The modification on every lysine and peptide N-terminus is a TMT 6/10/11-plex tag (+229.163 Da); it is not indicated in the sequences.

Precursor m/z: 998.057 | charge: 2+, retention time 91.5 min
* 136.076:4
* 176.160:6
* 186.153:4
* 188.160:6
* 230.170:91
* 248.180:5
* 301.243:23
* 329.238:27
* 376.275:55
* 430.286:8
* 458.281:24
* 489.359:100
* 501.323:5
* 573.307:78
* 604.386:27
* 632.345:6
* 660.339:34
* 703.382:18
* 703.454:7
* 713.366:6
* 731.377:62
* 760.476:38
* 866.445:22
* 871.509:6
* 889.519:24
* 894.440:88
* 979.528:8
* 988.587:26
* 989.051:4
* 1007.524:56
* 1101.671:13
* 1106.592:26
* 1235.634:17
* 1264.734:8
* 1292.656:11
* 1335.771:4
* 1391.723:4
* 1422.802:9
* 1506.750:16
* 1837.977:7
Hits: {"VEDSAYIVEGVDIK": 0.99}
Intensity explained: 97%
Cleavages seen: 13 of 13
Neutral mass: 1994.099 Da
Fragment ions:
136.076,Imm-Y
230.170,whole tag
301.243,a1
329.238,b1
376.275,y1
430.286,a2
458.281,b2
489.359,y2
573.307,b3
604.386,y3
632.345,a4
660.339,b4
703.382,a5
703.454,y4
713.366,b5-H2O
731.377,b5
760.476,y5
866.445,a6
871.509,y6-H2O
889.519,y6
894.440,b6
979.528,a7
988.587,y7
989.051,parent-H2O++
1007.524,b7
1101.671,y8
1106.592,b8
1235.634,b9
1264.734,y9
1292.656,b10
1335.771,y10
1391.723,b11
1422.802,y11
1506.750,b12

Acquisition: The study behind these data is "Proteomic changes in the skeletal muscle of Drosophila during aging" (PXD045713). The sample originates from Drosophila melanogaster. Sample details: run type: fraction series; strain: w1118; material: thorax (skeletal muscle), male; mixed conditions: age 1 week and 8 weeks; fraction: 7. Digestion of the proteins employed trypsin. These are HCD spectra acquired on Orbitrap Fusion.